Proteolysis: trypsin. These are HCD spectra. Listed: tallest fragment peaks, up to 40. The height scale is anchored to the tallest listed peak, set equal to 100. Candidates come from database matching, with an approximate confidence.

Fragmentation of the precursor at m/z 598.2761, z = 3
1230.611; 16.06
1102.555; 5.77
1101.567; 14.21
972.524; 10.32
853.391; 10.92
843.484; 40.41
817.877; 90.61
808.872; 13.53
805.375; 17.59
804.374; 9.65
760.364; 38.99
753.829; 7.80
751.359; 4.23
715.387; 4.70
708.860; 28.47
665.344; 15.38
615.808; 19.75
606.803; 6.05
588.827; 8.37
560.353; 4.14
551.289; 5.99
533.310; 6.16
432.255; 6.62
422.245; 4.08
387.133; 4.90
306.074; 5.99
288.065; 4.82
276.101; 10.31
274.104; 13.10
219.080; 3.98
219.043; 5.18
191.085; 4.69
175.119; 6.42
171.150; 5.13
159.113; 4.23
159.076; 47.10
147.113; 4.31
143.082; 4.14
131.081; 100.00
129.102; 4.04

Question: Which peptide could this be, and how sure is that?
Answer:
* SADCSVEEEPWKREK: 0.99

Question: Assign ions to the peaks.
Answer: 147.113 [y1+], 432.255 [y3+], 560.353 [y4+], 843.484 [y6+], 422.245 [y6++], 972.524 [y7+], 1101.567 [y8+], 551.289 [y8++], 1230.611 [y9+], 615.808 [y9++], 665.344 [y10++], 708.860 [y11++], 760.364 [y12++], 817.877 [y13++], 853.391 [y14++], 159.076 [b2+], 274.104 [b3+], 129.102 [y1-H2O+], 606.803 [y9-H2O++], 751.359 [y12-H2O++], 808.872 [y13-H2O++], 131.081 [a2+], 219.043 [internal DC], 288.065 [internal DCS-H2O], 306.074 [internal DCS]

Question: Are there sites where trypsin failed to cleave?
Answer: It contains 2, located after K12 and R13.

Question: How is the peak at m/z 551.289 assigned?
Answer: m/z 551.289 is labelled y8++, which refers to the last 8 residues (EEPWKREK), charge 2+.

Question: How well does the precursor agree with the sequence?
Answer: The calculated value is m/z 598.2772, and the resulting error is -1.8 ppm.